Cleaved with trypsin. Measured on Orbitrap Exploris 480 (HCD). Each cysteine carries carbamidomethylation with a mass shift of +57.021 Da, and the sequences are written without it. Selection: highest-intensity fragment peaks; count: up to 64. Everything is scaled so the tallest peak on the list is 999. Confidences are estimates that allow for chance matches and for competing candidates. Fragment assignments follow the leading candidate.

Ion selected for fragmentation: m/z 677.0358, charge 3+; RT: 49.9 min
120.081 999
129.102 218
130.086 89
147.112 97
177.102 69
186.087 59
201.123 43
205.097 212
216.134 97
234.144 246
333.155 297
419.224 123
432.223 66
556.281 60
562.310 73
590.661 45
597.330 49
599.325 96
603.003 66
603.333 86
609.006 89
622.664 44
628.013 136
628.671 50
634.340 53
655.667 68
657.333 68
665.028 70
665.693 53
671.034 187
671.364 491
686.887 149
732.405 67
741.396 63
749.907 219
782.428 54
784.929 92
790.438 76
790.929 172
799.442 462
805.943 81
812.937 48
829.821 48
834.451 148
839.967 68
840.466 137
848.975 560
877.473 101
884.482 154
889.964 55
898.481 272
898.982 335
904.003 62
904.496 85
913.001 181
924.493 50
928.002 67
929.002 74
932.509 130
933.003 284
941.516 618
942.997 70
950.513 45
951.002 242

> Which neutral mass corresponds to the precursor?
2028.086 Da, where the mass equals 3 times (m/z − 1.00728).

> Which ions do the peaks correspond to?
{"y(1) +K": 147.112, "y(2) +S": 234.144, "y(4) +GQ": 419.224, "y(5) +H": 556.281, "y(6) +T": 657.333, "y(13)^2+": 749.907, "y(14)^2+ +V": 799.442, "y(15)^2+ +V": 848.975, "y(16)^2+ +Q": 913.001, "y(16)^3+": 609.006, "y(17)^2+ +G": 941.516, "y(17)^3+": 628.013, "b(2) +FG": 205.097, "b(3) +Q": 333.155, "b(4) +V": 432.223, "b(12)^2+": 686.887, "b(14)^2+ +TH": 805.943, "b(15)^2+ +G": 834.451, "b(16)^2+ +Q": 898.481, "y(1)-H2O": 129.102, "y(1)-NH3": 130.086, "y(2)-H2O": 216.134, "y(13)-NH3^2+": 741.396, "y(14)-H2O^2+": 790.438, "y(14)-NH3^2+": 790.929, "y(15)-H2O^2+": 839.967, "y(15)-NH3^2+": 840.466, "y(16)-H2O^2+": 904.003, "y(16)-NH3^2+": 904.496, "y(17)-H2O^2+": 932.509, "b(16)-NH3^2+": 889.964, "a(2)": 177.102, "prec-H2O^3+": 671.034, "prec-NH3^3+": 671.364, "internal GQ": 186.087, "immonium F": 120.081, "b(16)^2+ isotope": 898.982, "y(17)-H2O^2+ isotope": 933.003}

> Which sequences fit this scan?
FGQVVSTRILRDTHGQSK - very strong